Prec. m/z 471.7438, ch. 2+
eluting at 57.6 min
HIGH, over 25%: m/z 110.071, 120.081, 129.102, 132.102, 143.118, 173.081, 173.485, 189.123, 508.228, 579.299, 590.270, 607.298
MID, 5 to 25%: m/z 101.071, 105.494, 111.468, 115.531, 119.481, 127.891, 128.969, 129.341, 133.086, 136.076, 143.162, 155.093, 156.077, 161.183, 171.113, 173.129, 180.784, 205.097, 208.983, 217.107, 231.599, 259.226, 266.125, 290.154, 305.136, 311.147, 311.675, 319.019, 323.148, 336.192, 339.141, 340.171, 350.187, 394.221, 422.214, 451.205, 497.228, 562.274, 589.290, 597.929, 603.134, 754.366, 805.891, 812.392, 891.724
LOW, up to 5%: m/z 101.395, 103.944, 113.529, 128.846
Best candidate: GQHQGVFGL (high, 99%)
Molecular formula: C42H63N13O12; Mass error: +1.2 ppm; Matched intensity: 51%; Cleavages seen: 6 of 8; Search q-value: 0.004; Protein: Palmitoyl-protein thioesterase 1 (PPT1, P50897); Precursor neutral mass: 941.473 Da; Order taken from the database: G1-H3
Annotation:
imm(Q)	101.071
imm(H)	110.071
imm(F)	120.081
y1	132.102
y2-H2O	171.113
y2	189.123
internal-FG	205.097
internal-QH	266.125
b3-H2O	305.136
b3	323.148
y3	336.192
internal-HQGV	422.214
b4	451.205
b5	508.228
a6	579.299
b6-H2O	589.290
b6-NH3	590.270
b6	607.298
b7	754.366

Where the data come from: The sample was obtained from Homo sapiens. Sample conditions: run type: fraction series; strain: SK-N-MC expressing HLA-A*02:01; material: cells; health: Ewing sarcoma; treatment: untreated; extract: HLA class I peptides (bb7.2 immunoprecipitation); fraction: 1. These are peptides measured without any protease digest. MS/MS acquired on Orbitrap Fusion.